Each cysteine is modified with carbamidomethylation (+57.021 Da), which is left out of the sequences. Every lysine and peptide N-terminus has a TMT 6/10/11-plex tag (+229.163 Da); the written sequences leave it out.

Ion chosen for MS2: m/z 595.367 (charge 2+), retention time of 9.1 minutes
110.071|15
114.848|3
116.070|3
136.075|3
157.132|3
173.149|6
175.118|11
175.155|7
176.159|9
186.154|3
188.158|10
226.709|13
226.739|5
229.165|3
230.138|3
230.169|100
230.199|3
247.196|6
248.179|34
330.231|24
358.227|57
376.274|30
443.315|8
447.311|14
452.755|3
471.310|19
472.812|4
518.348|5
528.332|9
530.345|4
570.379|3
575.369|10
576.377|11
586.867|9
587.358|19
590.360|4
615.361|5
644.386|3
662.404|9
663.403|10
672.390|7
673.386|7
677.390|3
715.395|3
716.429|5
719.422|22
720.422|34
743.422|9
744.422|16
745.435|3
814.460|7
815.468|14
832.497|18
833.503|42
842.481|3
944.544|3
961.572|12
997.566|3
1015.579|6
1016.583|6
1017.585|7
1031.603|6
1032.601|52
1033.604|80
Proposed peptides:
- QLGSGAAK (confidence 0.99)
Modifications: only the fixed ones; Monoisotopic mass: 1188.7232 Da; Cleavages seen: 7 of 7; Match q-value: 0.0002; Observed mass: 1188.719 Da
Annotation: 230.169 -> tag ion, 330.231 -> a1, 358.227 -> b1, 376.274 -> y1, 443.315 -> a2, 447.311 -> y2, 471.310 -> b2, 518.348 -> y3, 528.332 -> b3, 575.369 -> y4, 615.361 -> b4, 644.386 -> y5-H2O, 662.404 -> y5, 672.390 -> b5, 719.422 -> y6, 743.422 -> b6, 814.460 -> b7

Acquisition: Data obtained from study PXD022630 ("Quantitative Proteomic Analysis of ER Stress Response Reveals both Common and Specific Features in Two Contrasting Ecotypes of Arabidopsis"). The biological source of the sample is Arabidopsis thaliana. Sample conditions: material: whole seedlings. Cleaved with trypsin. Instrument = Q Exactive; fragmentation = HCD.